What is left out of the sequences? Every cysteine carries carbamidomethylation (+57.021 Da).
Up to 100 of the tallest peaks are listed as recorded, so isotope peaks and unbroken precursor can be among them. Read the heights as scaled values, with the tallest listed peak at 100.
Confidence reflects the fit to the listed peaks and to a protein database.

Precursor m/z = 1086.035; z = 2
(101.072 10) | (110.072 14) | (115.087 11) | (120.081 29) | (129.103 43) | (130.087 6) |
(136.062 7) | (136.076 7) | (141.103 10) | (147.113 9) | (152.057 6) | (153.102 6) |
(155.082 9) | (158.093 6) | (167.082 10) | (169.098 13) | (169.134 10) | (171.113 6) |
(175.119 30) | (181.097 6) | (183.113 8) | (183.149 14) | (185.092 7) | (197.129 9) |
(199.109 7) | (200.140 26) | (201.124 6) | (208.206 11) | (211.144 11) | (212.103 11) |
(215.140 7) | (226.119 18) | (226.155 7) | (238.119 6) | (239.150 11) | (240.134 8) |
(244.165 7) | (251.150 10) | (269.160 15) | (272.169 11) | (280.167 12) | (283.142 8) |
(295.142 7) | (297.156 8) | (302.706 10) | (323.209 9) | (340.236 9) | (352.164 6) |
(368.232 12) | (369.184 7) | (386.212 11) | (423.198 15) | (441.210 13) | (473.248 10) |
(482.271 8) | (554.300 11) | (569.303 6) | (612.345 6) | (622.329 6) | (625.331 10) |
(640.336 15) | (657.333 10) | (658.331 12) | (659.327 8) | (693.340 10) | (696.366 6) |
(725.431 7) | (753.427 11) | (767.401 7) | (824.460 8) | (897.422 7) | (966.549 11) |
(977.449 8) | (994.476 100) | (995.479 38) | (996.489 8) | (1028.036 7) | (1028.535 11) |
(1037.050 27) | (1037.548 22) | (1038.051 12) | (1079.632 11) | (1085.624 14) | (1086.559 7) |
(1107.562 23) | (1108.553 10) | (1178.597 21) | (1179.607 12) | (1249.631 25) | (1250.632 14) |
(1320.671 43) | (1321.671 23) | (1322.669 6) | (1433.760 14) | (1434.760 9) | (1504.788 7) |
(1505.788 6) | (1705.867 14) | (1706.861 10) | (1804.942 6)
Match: KAS[+79.9663]VGGSAIAAALPGFGYSPNR
Reliability: almost certain, 98%
PTMs: phosphorylation on S3 | Calculated mass: 2170.0572 Da | Intensity explained: 61% | Cleavages seen: 15 of 21 | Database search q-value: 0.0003 | Order not shown by the fragments: K1-A2, G5-S7, G15-F16, G17-Y18, P20-N21
Peak identities: 120.081: Imm-F; 136.076: Imm-Y; 155.082: int. PG; 158.093: y1-NH3; 167.082: int. SP-H2O; 175.119: y1; 183.113: b2-NH3; 183.149: int. LP-CO; 185.092: int. SP; 200.140: b2; 211.144: int. LP; 212.103: int. PN; 269.160: b3-H3PO4; 368.232: b4-H3PO4; 369.184: y3-NH3; 386.212: y3; 473.248: y4; 482.271: b6-H3PO4; 569.303: b7-H3PO4; 640.336: b8-H3PO4; 657.333: b15-H2O 2+; 693.340: y6; 753.427: b9-H3PO4; 824.460: b10-H3PO4; 897.422: y8; 966.549: b12-H3PO4; 977.449: y9-NH3; 994.476: y9; 995.479: y9 isotope; 996.489: y9 2nd isotope; 1037.050: precursor-H3PO4 2+; 1037.548: precursor-H3PO4 2+ isotope; 1038.051: precursor-H3PO4 2+ 2nd isotope; 1079.632: b13-H3PO4; 1107.562: y10; 1178.597: y11; 1179.607: y11 isotope; 1249.631: y12; 1250.632: y12 isotope; 1320.671: y13; 1321.671: y13 isotope; 1322.669: y13 2nd isotope; 1433.760: y14; 1434.760: y14 isotope; 1504.788: y15; 1505.788: y15 isotope; 1705.867: y18; 1706.861: y18 isotope; 1804.942: y19

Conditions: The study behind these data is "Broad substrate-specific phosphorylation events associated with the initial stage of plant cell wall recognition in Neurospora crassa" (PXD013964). Organism: Neurospora crassa. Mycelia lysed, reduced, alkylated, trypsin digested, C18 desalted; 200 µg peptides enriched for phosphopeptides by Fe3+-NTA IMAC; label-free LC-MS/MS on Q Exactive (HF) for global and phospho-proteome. Sample details: strain: FGSC 2489; genotype: wild type; medium: Vogel's salts, pre-grown on 2% sucrose; treatment: D-glucose; dose: 2 mM; time: 2 minute; extract: IMAC phosphopeptide enrichment. Protease: trypsin.